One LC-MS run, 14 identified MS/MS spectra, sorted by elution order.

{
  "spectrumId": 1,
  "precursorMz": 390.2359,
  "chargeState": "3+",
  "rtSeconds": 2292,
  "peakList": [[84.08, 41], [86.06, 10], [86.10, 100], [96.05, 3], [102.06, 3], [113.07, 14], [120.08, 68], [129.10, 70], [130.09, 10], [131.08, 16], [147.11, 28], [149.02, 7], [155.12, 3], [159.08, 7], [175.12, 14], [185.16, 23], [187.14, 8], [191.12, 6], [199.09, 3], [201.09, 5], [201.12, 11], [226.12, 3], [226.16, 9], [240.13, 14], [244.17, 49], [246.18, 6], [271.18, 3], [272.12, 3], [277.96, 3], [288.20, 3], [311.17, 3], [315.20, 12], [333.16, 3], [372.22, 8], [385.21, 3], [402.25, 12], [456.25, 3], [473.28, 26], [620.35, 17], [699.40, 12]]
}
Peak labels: 84.08: imm(K-NH3), 86.10: imm(L/I), 102.06: imm(E), 129.10: y1-H2O, 130.09: y1-NH3, 147.11: y1, 185.16: a2, 226.16: y2-H2O, 244.17: y2, 272.12: int. AEA, 315.20: y3, 385.21: int. AEAL, 699.40: y7
Top hit: LVEKAEALAPK - very likely
Modifications: none; Mass error: -0.4 ppm; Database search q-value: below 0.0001; Observed mass: 1167.686 Da

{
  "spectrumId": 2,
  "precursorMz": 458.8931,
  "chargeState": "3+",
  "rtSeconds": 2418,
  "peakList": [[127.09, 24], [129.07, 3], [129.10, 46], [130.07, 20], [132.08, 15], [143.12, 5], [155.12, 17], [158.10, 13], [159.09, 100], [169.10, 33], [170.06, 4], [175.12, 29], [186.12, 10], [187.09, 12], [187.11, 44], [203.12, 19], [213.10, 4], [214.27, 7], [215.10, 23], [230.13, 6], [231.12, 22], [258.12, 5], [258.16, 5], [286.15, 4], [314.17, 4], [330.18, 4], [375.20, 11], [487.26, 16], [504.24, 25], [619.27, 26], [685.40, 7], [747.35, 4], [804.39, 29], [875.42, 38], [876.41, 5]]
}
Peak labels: 129.07: int. AG, 158.10: y1-NH3, 159.09: imm(W), 175.12: y1, 186.12: int. GK, 187.11: a2, 215.10: b2, 286.15: y2-H2O, 314.17: b3, 375.20: y3, 504.24: y4, 619.27: y5, 804.39: y7, 875.42: y8
Top hit: VDVWAGKDEAER - near certain
Modifications: none; Mass error: -0.1 ppm; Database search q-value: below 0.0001; Observed mass: 1373.657 Da

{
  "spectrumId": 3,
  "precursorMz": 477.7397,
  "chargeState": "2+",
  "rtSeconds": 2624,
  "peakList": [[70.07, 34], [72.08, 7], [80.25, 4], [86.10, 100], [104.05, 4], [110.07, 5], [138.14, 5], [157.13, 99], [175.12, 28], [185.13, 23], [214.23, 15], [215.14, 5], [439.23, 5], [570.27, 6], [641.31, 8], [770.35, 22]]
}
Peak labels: 86.10: imm(L/I), 104.05: imm(M), 157.13: a2, 175.12: y1, 185.13: b2, 439.23: y3, 570.27: y4, 641.31: y5, 770.35: y6
Top hit: AIEAMTYR - near certain
Modifications: none; Mass error: +0.8 ppm; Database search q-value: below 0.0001; Observed mass: 953.465 Da

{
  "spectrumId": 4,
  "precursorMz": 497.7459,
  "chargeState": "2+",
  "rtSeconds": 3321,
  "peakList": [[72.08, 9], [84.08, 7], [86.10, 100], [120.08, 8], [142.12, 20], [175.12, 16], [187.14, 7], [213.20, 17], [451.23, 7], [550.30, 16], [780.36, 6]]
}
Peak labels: 72.08: imm(V), 86.10: imm(L/I), 120.08: imm(F), 175.12: y1, 187.14: a2, 451.23: y3, 550.30: y4, 780.36: y6
Top hit: LTDDVFER - near certain
Modifications: none; Mass error: +0.5 ppm; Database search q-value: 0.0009; Observed mass: 993.477 Da

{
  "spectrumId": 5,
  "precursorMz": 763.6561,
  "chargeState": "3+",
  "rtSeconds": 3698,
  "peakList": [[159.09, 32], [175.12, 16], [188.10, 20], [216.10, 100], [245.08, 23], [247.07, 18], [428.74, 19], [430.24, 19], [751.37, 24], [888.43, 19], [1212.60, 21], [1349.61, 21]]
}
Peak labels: 175.12: y1, 188.10: a2, 216.10: b2, 245.08: int. DE, 247.07: int. MD, 430.24: y4, 751.37: y7, 888.43: y8, 1349.61: y13
Top hit: TNMDEFAMGSSTEHSAYGPTR - very likely
Modifications: none; Mass error: -0.4 ppm; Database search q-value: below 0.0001; Observed mass: 2287.946 Da

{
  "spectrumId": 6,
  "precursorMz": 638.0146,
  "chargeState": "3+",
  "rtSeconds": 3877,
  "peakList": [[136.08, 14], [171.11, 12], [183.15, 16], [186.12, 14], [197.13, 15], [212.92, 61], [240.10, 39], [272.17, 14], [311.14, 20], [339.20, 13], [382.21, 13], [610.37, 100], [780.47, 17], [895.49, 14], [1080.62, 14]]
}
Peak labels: 136.08: imm(Y), 171.11: int. AV, 186.12: int. GK, 197.13: int. VP, 240.10: b2-H2O, 272.17: y2, 311.14: b3-H2O, 339.20: int. PLQ, 610.37: y5, 780.47: y7, 895.49: y8, 1080.62: y10
Top hit: EQAVQLYGKDAVPLQPR - very likely
Modifications: none; Mass error: +0.3 ppm; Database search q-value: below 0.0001; Observed mass: 1911.022 Da

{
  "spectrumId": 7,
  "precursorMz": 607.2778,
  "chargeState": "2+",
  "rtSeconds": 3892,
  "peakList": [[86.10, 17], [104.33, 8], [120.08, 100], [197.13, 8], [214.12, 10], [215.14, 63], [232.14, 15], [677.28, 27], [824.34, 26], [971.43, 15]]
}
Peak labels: 86.10: imm(L/I), 120.08: imm(F), 215.14: a2, 232.14: y2, 677.28: y6, 824.34: y7, 971.43: y8
Top hit: EIFFENSDGR - very likely
Modifications: none; Mass error: -0.1 ppm; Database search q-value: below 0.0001; Observed mass: 1212.541 Da

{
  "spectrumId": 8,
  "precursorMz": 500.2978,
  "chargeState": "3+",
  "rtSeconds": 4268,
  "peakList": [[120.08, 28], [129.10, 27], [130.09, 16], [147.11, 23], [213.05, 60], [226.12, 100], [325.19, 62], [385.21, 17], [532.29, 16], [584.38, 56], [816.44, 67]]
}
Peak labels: 120.08: imm(F), 129.10: y1-H2O, 130.09: y1-NH3, 147.11: y1, 226.12: int. PQ, 325.19: int. VPQ, 532.29: b4, 584.38: y5, 816.44: b7
Top hit: VREFLGNVPQVIK - very likely
Modifications: none; Mass error: +3.2 ppm; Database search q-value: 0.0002; Observed mass: 1497.872 Da

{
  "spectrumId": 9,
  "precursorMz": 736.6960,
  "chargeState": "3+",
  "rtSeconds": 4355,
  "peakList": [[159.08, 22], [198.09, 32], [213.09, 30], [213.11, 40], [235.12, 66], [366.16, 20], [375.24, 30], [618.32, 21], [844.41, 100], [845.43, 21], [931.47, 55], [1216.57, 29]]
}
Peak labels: 159.08: b2, 198.09: b3-H2O, 235.12: int. PH, 366.16: int. MPH, 375.24: y3, 618.32: y5, 844.41: y7, 931.47: y8, 1216.57: y11
Top hit: ASGANMPHLIAVDSPEQDISR - very likely
Modifications: none; Mass error: +0.9 ppm; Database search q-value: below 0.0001; Observed mass: 2207.066 Da

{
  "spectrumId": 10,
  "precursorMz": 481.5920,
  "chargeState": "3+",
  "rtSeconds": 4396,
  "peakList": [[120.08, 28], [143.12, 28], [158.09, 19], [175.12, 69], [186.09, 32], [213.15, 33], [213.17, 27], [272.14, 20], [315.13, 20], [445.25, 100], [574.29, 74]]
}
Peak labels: 158.09: a2, 175.12: y1, 186.09: b2, 272.14: y2-NH3, 315.13: b3, 445.25: y4, 574.29: y5
Top hit: ANELISAGLEGVNR - very likely
Modifications: none; Mass error: +1.2 ppm; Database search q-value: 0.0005; Observed mass: 1441.754 Da

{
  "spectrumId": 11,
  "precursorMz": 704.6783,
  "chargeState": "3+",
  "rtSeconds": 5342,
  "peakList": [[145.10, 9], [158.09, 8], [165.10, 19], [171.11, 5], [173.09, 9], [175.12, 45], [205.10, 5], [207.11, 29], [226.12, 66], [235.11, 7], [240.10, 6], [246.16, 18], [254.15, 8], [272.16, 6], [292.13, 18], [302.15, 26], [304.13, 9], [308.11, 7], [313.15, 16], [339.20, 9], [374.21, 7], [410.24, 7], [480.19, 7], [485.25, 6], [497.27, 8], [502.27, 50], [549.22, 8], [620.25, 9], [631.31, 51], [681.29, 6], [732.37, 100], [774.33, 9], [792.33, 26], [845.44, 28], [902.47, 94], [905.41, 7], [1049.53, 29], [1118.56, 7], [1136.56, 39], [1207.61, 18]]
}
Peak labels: 145.10: a2, 158.09: y1-NH3, 171.11: int. GL, 173.09: b2, 175.12: y1, 205.10: int. FG, 207.11: int. SF-CO, 226.12: int. PQ, 235.11: int. SF, 246.16: y2, 254.15: int. IAS-H2O, 272.16: int. IAS, 292.13: int. SFG, 302.15: b3-H2O, 308.11: int. FC(cam), 313.15: int. SPQ, 339.20: int. PQI, 374.21: y3, 410.24: int. PQIA, 480.19: b4, 485.25: y4-NH3, 497.27: int. PQIAS, 502.27: y4, 549.22: b5-H2O, 631.31: y5, 732.37: y6, 774.33: b7-H2O, 792.33: b7, 845.44: y7, 902.47: y8, 905.41: b8, 1049.53: y9, 1118.56: y10-H2O, 1136.56: y10, 1207.61: y11
Top hit: ATFC(cam)SPQIASFGLTEQQAR - near certain
Modifications: carbamidomethylation on C4; Mass error: +1.2 ppm; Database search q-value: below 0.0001; Observed mass: 2111.013 Da

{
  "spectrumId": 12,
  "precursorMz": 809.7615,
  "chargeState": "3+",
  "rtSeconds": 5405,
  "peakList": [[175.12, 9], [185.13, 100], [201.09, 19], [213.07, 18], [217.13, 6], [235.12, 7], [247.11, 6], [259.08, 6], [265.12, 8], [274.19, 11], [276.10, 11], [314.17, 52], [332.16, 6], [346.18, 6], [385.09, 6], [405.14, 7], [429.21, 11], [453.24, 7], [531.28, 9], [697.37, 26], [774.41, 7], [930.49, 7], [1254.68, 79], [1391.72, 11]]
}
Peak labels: 175.12: y1, 185.13: b2, 201.09: int. AE, 235.12: int. HP, 274.19: y2, 314.17: b3, 346.18: int. PFT, 453.24: int. TTLH, 697.37: int. PFTTLH, 774.41: y7, 930.49: y9, 1254.68: y12, 1391.72: y13
Top hit: IAEYPFTTLHPNLGVVQSGEVR - very likely
Modifications: none; Mass error: +1.3 ppm; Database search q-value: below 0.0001; Observed mass: 2426.263 Da

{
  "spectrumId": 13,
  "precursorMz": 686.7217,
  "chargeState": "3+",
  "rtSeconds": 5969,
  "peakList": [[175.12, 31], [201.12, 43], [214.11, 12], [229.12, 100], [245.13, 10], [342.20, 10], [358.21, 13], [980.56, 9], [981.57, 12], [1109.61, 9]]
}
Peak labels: 175.12: y1, 201.12: a2, 229.12: b2, 245.13: int. PF, 342.20: b3, 358.21: int. LPF, 980.56: y9, 1109.61: y10
Top hit: VELLPFLHEQAIAITAHR - very likely
Modifications: none; Mass error: +0.5 ppm; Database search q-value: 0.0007; Observed mass: 2057.143 Da

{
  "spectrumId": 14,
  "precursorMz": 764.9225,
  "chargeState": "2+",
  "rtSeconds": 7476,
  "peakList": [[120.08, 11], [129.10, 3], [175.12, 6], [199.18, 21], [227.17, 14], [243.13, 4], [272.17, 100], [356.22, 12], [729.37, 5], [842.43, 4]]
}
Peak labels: 120.08: imm(F), 175.12: y1, 199.18: a2, 227.17: b2, 243.13: int. LE, 272.17: y2, 356.22: b3, 842.43: y8
Top hit: LLELFALVGDADPR - very likely
Modifications: none; Mass error: +0.5 ppm; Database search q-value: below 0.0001; Observed mass: 1527.830 Da

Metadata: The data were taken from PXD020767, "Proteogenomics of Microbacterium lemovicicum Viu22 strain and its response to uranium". The material is from Microbacterium sp. LEw-1055. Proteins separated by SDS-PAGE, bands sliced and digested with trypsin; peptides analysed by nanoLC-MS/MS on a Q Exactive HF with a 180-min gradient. The sample: strain: Viu22. Peptides were produced with trypsin as the protease. Spectra from Q Exactive HF.